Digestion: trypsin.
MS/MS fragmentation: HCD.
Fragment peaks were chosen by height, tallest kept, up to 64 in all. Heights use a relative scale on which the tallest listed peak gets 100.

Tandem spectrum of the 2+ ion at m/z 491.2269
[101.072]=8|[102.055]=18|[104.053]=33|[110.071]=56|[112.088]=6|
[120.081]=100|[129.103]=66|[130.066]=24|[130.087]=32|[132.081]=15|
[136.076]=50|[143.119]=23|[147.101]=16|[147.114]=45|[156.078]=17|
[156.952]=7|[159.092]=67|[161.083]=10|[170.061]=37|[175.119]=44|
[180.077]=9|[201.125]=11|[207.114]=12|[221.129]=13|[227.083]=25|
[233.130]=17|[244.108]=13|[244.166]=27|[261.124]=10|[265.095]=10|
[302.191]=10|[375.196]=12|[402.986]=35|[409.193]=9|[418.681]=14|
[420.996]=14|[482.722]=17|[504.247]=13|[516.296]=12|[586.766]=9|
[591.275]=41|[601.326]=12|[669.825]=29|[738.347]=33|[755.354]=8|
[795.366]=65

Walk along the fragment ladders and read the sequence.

Since the precursor at m/z 491.2269 has charge 2+, its neutral mass is 980.439 Da.

y series from the C-terminal end, starting value H2O + H+ (19.018):
y1 175.119: +156.101 = R
y3 375.196: +200.077 = a gap consistent with A + E, or C + P
y4 504.247: +129.051 = E
y5 591.275: +87.028 = S
y6 738.347: +147.072 = F
y7 795.366: +57.019 = G
Step from the final y ion to the whole peptide (MH+): 186.08 = W

Sequence with mass gaps: WGFSE<200.077>R.

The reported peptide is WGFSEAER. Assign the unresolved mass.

Gap 200.077 -> AE (200.080)
Calculated mass 980.435 Da; observed 980.439 Da.

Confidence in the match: almost certain
Assignments:
- 102.055: immonium E
- 112.088: immonium R-17
- 120.081: immonium F
- 159.092: immonium W
- 175.119: y1
- 244.108: b2
- 375.196: y3
- 504.247: y4
- 591.275: y5
- 738.347: y6
- 795.366: y7